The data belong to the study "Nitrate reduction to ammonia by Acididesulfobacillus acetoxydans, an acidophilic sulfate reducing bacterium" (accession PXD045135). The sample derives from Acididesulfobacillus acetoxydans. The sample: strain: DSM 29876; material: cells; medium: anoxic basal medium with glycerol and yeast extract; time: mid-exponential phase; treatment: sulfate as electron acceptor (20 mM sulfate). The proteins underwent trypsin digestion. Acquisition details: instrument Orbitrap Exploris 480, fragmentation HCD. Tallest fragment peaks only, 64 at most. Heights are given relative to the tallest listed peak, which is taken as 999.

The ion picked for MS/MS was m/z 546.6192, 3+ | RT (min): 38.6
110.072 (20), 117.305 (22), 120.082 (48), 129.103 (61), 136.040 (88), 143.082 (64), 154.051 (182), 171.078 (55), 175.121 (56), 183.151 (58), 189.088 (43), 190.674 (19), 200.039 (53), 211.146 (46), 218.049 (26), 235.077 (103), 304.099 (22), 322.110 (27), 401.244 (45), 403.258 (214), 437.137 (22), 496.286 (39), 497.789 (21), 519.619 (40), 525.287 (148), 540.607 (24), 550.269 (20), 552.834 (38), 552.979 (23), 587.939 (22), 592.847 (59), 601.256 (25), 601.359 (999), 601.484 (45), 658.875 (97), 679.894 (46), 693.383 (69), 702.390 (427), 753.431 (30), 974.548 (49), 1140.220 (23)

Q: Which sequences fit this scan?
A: SM[Oxidation]SDPIADFLTRIR (confident, 99%)

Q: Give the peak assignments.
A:
F immonium: 120.082
b2-CH4SO: 171.078
y1: 175.121
PI-CO internal: 183.151
PI internal: 211.146
b2: 235.077
b3-H2O: 304.099
b3: 322.110
y6++: 403.258
b4: 437.137
y8++: 496.286
parent-CH4SO+++: 525.287
y9++: 552.834
y10-NH3++: 592.847
y10++: 601.359
y11++: 658.875
y12-H2O++: 693.383
y12++: 702.390
y8-NH3: 974.548

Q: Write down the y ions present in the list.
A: y1, y6, y8, y9, y10, y11 and y12.

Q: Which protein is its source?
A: Small ribosomal subunit protein uS8 (rpsH, A0A8S0Y202), residues 2 to 15.